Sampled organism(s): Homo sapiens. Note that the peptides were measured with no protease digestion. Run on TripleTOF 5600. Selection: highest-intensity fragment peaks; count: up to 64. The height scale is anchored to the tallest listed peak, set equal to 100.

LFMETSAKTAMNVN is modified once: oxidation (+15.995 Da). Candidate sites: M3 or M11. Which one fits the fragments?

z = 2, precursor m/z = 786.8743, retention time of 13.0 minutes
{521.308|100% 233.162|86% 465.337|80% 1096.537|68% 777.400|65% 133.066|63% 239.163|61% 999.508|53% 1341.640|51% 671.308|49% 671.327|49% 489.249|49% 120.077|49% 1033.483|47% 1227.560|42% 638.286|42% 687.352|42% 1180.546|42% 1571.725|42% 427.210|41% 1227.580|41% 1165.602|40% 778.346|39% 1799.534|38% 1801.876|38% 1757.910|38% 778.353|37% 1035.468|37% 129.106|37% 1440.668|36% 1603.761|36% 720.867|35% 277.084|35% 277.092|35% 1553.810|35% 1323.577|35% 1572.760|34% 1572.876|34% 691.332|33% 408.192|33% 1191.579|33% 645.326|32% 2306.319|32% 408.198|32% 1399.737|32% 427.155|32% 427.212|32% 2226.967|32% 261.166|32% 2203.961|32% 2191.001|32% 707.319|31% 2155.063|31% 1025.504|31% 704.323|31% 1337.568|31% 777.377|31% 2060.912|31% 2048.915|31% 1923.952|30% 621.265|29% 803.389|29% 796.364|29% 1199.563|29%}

When tested against b5+ at 638.286, y7+ at 777.400 and b10+ at 1096.537, the placement at M3 holds and the placement at M11 does not. The modification lies on M3, hence LFM(ox)ETSAKTAMNVN.

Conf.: 99%
Ions assigned: 233.162 a2+, 261.166 b2+, 408.198 b3+, 638.286 b5+, 671.308 b12++, 707.319 b6-H2O+, 777.400 y7+, 778.346 b7-H2O+, 778.353 parent-NH3++, 796.364 b7+, 1025.504 b9+, 1096.537 b10+, 1227.580 b11+, 1341.640 b12+, 1440.668 b13+